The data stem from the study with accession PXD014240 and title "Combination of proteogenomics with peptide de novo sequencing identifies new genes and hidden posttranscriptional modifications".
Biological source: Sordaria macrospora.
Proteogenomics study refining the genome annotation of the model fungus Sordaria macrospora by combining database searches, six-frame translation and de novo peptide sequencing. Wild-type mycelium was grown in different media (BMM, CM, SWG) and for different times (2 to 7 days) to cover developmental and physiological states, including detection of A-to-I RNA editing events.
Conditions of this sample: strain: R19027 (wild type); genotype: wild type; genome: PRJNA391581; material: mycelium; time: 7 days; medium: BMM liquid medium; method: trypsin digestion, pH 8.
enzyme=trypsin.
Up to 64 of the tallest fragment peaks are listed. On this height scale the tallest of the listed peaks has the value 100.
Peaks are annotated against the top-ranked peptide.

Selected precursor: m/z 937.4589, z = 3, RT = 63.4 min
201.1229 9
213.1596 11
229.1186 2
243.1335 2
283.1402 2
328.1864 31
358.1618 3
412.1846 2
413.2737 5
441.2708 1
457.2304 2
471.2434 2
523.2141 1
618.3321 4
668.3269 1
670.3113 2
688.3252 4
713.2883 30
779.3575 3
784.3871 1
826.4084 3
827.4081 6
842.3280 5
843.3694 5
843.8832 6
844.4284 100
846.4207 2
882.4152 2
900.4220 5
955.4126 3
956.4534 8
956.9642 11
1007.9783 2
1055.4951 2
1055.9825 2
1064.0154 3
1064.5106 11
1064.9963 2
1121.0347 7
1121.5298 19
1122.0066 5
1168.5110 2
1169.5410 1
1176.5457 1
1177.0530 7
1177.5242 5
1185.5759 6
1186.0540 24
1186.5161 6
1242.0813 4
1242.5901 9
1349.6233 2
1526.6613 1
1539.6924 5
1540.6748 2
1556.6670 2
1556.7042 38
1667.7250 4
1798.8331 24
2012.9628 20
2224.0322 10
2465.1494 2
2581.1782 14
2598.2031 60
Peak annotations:
201.1229	internal-DI-CO
213.1596	b2
229.1186	internal-DI
243.1335	internal-IE
283.1402	internal-PGQ
328.1864	b3
358.1618	internal-DIE
412.1846	internal-EPGQ
413.2737	a4
441.2708	b4
457.2304	internal-VDIE
618.3321	y5
670.3113	internal-PETGRE
713.2883	internal-PGQEWD
826.4084	y7-H2O
827.4081	y7-NH3
843.3694	y14++
844.4284	y7
882.4152	b8-NH3
956.4534	y16++
1055.4951	y18-NH3++
1064.0154	y18++
1121.0347	y19++
1176.5457	y20-H2O++
1242.0813	y21++
1242.5901	y21++ iso1
1539.6924	y13-NH3
1556.7042	y13
1667.7250	y14-H2O
1798.8331	y15
2012.9628	y17
2224.0322	y19-NH3
2465.1494	y21-H2O
2581.1782	y22-NH3
2598.2031	y22
Possible sequences:
#1 LVDIENNTIIEPGQEWDPETGRER | 0.99
Modified residues: none
Elemental formula: C120H188N34O44
Monoisotopic mass: 2809.3519 Da
Precursor error: +1.1 ppm
Cleavages seen: 12 of 23
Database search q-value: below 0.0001
Protein: Uncharacterized protein (SMACR_05001, A0A8S9A415)
Protein positions: 402-425
Precursor neutral mass: 2809.355 Da